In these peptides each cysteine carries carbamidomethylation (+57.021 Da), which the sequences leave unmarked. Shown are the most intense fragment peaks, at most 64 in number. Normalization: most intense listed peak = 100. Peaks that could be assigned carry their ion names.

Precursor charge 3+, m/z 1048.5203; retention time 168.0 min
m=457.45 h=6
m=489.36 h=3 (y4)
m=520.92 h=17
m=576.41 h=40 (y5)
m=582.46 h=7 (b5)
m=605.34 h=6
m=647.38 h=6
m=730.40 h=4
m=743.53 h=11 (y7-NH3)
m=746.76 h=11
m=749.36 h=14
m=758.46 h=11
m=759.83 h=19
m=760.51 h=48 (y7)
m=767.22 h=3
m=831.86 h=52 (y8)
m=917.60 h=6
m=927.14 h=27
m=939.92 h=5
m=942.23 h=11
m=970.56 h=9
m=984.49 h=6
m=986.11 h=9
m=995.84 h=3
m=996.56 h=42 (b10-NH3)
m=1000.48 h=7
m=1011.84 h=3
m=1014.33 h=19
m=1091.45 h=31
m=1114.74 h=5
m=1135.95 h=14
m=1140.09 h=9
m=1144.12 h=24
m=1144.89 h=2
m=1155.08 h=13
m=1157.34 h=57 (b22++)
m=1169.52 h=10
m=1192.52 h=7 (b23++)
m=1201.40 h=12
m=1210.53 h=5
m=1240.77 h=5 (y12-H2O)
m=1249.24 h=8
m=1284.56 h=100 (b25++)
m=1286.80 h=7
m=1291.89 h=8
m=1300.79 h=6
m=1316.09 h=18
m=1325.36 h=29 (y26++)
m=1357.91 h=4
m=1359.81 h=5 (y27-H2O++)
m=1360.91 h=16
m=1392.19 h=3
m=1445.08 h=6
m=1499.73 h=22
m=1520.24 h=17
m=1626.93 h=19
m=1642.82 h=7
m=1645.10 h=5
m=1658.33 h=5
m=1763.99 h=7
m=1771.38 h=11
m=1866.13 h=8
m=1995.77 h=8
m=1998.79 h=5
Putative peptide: R[Deamidated]SYSSSSGSLMPSLESLDLSQVAAISNDLK (35%); alternatively other (65%)

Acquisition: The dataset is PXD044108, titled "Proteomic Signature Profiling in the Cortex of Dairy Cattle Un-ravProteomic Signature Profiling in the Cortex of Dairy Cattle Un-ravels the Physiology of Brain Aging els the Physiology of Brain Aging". Sample from Bos taurus. Experimental condition: material: brain cortex; health: healthy; treatment: adult (7-12 years). The digest was prepared with trypsin. Instrument: LTQ Orbitrap; fragmentation: CID. Fragment m/z values are accurate only to about 0.5.